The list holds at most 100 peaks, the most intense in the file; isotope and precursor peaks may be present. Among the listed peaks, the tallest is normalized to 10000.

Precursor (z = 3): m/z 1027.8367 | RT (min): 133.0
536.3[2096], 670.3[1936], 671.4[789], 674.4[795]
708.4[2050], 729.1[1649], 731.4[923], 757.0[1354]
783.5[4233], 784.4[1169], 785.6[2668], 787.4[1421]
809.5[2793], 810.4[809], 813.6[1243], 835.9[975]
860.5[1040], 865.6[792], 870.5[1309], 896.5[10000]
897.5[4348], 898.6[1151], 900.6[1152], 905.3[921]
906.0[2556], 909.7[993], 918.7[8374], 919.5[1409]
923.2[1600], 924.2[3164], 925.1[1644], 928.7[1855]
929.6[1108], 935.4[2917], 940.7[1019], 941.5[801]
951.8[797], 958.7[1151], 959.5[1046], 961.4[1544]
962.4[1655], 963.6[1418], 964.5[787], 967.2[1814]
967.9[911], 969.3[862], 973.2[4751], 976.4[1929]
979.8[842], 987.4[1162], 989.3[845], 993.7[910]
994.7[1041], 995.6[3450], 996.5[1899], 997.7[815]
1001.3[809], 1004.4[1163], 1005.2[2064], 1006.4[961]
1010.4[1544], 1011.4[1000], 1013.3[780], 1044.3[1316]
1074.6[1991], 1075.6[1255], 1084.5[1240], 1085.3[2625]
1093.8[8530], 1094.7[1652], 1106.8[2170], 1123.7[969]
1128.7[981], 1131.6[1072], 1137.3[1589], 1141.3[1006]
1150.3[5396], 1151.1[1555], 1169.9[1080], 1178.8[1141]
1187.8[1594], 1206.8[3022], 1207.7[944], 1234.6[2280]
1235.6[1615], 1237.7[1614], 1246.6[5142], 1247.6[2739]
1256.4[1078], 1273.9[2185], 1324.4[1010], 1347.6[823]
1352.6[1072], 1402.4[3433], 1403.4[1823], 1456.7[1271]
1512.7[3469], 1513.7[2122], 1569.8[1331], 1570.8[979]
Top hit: DGGNKVVISGFGDPLIC[+57.0215]DNQVSTGDTRIF [firm]
Precursor mass error: +0.3 ppm | Backbone bonds with an ion: 19 of 28 | Source protein: Agrin (AGRN, O00468) | Precursor neutral mass: 3080.488 Da | Order not fixed by the main ion series: D1-G3, N4-V7, G10-F11, P14-L15, N19-Q20, G24-D25
Annotation:
y4 536.3
b7 670.3
b7 isotope 671.4
y6 708.4
b15²⁺ 729.1
y13²⁺ 757.0
b8 783.5
b8 isotope 784.4
b16²⁺ 785.6
y7 809.5
y7 isotope 810.4
y14²⁺ 813.6
b17²⁺ 865.6
b9 870.5
y8 896.5
y8 isotope 897.5
y16²⁺ 918.7
b18²⁺ 923.2
y26³⁺ 951.8
b28³⁺ 973.2
y9 995.6
y9 isotope 996.5
y18²⁺ 1004.4
b20²⁺ 1044.3
b11 1074.6
b11 isotope 1075.6
b21²⁺ 1093.8
y20²⁺ 1106.8
b12 1131.6
b22²⁺ 1137.3
y21²⁺ 1150.3
b23²⁺ 1187.8
y22²⁺ 1206.8
y11 1237.7
b13 1246.6
b13 isotope 1247.6
b25²⁺ 1273.9
b26²⁺ 1324.4
y12 1352.6
b27²⁺ 1402.4
y13 1512.7
y13 isotope 1513.7
b16 1569.8
b16 isotope 1570.8

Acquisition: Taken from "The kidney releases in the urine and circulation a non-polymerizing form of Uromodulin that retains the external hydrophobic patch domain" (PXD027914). Species: Homo sapiens. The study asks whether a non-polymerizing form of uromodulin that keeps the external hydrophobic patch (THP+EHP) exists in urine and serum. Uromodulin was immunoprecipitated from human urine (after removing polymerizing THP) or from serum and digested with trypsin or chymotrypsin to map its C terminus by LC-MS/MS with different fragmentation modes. Conditions of this sample: method: Orbitrap Fusion Lumos, chymotrypsin digest, CID. Cleaved with chymotrypsin. Dissociation method: CID. The fragment scans are low resolution (about ±0.5 m/z).